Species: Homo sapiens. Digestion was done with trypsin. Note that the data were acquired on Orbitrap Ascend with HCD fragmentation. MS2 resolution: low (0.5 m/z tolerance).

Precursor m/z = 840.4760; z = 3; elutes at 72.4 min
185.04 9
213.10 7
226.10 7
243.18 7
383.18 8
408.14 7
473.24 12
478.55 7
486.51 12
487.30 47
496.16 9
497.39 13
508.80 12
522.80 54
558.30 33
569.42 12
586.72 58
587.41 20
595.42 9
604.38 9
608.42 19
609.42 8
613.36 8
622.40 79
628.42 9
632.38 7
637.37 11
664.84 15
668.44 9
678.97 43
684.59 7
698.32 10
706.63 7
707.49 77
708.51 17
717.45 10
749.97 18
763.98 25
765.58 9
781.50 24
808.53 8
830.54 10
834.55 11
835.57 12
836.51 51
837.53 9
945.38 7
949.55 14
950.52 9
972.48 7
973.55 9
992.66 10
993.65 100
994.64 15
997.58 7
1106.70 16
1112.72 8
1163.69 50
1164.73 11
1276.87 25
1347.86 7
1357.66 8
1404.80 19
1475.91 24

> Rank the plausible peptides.
R[Label:13C(6)15N(4)]DELLAQHAAGALGLPDLVAVLTR[Label:13C(6)15N(4)]
Confidence in the match: almost certain, 99%

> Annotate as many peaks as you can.
m/z 185.04: y1
m/z 383.18: a3
m/z 487.30: b8(2+)
m/z 497.39: y9(2+)
m/z 522.80: b9(2+)
m/z 558.30: b10(2+)
m/z 569.42: y5
m/z 586.72: b11(2+)
m/z 613.36: b12-H2O(2+)
m/z 622.40: b12(2+)
m/z 628.42: y19(3+)
m/z 637.37: b5
m/z 668.44: y6
m/z 678.97: b13(2+)
m/z 707.49: b14(2+)
m/z 763.98: b15(2+)
m/z 781.50: y7
m/z 808.53: a7
m/z 834.55: precursor-H2O(3+)
m/z 836.51: b7
m/z 837.53: b7 M+1
m/z 973.55: b8
m/z 993.65: y9
m/z 994.64: y9 M+1
m/z 1106.70: y10
m/z 1163.69: y11
m/z 1164.73: y11 M+1
m/z 1276.87: y12
m/z 1347.86: y13
m/z 1404.80: y14
m/z 1475.91: y15

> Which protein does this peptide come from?
Epiplakin (EPPK1, P58107), residues 2673 to 2696.

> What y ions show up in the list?
y1, y5, y6, y7, y9, y10, y11, y12, y13, y14, y15 and y19.

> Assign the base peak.
The peak at m/z 993.65 comes from y9, that is, the last 9 residues (PDLVAVLTR), charge 1+.